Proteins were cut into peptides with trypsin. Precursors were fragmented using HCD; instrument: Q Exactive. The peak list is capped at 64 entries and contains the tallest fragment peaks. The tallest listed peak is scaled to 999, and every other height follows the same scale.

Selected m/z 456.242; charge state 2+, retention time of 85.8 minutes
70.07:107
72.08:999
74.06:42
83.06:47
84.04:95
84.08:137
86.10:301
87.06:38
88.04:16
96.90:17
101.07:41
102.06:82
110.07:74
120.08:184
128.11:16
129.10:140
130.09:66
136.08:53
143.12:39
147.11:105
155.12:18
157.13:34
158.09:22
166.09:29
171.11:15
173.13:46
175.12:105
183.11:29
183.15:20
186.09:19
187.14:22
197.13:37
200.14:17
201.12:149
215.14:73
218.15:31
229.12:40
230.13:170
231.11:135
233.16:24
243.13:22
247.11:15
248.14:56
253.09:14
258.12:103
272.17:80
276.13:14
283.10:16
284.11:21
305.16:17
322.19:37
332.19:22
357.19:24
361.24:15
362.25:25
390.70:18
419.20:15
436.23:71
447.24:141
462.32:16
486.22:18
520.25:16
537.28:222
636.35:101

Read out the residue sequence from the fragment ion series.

The neutral mass of the precursor (m/z 456.242, 2+) is 910.469 Da.

y ladder (C-terminus first), start = water + proton (19.018):
y1 175.12: +156.10 = R
y2 322.19: +147.07 = F
y3 436.23: +114.04 = N
y4 537.28: +101.05 = T
y5 636.35: +99.07 = V
Mass difference, last y ion to MH+: 275.13 = a gap that may be F + Q, or K + M(+15.99) (this step gives no order)

That gives [gap 275.13]VTNFR; these steps do not settle the rest.

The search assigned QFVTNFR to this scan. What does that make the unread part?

275.13 Da is QF, whose residues add up to 275.127.
Total: 910.466 Da calculated, 910.469 Da from the precursor.

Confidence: secure, 99%
Marked peaks: imm. V at 72.08 | imm. T at 74.06 | imm. Q-NH3 at 84.04 | imm. N at 87.06 | a1 at 101.07 | imm. F at 120.08 | y1-NH3 at 158.09 | int(VT-CO) at 173.13 | y1 at 175.12 | int(VT-H2O) at 183.11 | int(VT) at 201.12 | a2 at 248.14 | b2-H2O at 258.12 | b2 at 276.13 | y2-NH3 at 305.16 | y2 at 322.19 | b3-H2O at 357.19 | y3-NH3 at 419.20 | y3 at 436.23 | p-H2O++ at 447.24 | y4-NH3 at 520.25 | y4 at 537.28 | y5 at 636.35